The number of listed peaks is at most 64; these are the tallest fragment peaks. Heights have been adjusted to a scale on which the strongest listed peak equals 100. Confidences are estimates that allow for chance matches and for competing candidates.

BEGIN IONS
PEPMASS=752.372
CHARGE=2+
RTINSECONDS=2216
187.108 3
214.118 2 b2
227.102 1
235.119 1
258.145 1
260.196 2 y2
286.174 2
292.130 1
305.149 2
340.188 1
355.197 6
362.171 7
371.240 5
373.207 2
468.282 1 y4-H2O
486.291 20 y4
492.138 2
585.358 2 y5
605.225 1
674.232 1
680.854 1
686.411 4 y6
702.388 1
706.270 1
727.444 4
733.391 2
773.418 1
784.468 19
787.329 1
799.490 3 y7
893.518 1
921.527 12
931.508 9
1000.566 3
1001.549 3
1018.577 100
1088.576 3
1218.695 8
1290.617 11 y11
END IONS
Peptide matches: {"NVSDC[Carbamidomethyl]EITVPEIK": 0.99}
Modifications: carbamidomethylation on C5
Cleavages seen: 6 of 12
From protein: Large ribosomal subunit protein bL9c (CHLRE_12g556050v5, A0A2K3D5T7)
Residues: 146-158
Taxon: Chlamydomonas reinhardtii
Order not fixed by the main ion series: N1-V2, S3-E6, P10-E11, I12-K13
Probably mixed in: SVVSIPHGPSIIAAR/2 at m/z 752.44, with 187.108 = b2, 286.174 = b3, 373.207 = b4, 727.444 = y7, 784.468 = y8, 921.527 = y9, 1018.577 = y10, 1218.695 = y12

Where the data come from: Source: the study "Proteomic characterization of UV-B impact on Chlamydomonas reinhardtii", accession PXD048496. organism=Chlamydomonas reinhardtii. Recorded for this sample: material: cells, membrane-enriched pellet; treatment: UV-B; time: 16 h; medium: High Salt Medium. Digestion was done with trypsin. Spectrometer: Q Exactive HF.